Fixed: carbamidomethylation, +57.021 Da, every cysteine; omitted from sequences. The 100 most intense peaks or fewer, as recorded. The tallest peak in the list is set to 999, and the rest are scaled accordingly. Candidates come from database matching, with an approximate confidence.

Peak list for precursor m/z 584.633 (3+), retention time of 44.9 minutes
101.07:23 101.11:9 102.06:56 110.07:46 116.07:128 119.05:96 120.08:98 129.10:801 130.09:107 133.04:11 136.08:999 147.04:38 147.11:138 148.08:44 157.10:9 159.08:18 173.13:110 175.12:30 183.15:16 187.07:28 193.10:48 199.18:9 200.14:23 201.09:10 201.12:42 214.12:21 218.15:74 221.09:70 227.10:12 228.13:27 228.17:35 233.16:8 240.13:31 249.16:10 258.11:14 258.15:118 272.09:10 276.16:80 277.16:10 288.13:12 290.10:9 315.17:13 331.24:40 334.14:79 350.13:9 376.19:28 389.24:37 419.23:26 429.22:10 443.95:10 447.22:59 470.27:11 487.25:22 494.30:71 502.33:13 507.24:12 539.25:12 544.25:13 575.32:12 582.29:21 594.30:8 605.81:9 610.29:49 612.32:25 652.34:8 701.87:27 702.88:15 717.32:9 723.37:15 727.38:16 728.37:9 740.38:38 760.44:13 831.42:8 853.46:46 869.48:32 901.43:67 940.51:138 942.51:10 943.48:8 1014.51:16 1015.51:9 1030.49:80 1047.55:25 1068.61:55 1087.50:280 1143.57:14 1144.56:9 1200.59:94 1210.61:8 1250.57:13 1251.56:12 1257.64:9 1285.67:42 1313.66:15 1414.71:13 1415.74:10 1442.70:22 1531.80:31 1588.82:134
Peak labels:
147.11 y1 +K
276.16 y2 +E
389.24 y3 +I
502.33 y4 +L
1531.80 y14
1588.82 y15 +G
221.09 b2 +YG
350.13 b3 +E
1250.57 b12
129.10 y1-H2O
130.09 y1-NH3
258.15 y2-H2O
193.10 a2
258.11 GEA internal
272.09 SSD-H2O internal
290.10 SSD internal
470.27 EALR internal
101.11 immonium K
102.06 immonium E
136.08 immonium Y
277.16 y2 isotope
Proposed sequence: YGEALRAEASSDLIEK
Match probability: 90%
Modifications: none; Elemental formula: C75H122N20O28; Calculated mass: 1750.8737 Da; Explained intensity: 50%; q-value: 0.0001; From protein: Trigger factor (tig, A0AAE6M8H5); Position in protein: 66-81
Likely co-fragmented peptide: VKADFIYLAK, charge 2, m/z 584.34; its peaks: y2 218.15, b2 228.17, y3 331.24, y4 494.30, y7 869.48, y8 940.51, y9 1068.61

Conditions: Recorded for this sample: material: cell pellet. Protein cleavage by trypsin. MS instrument: Q Exactive.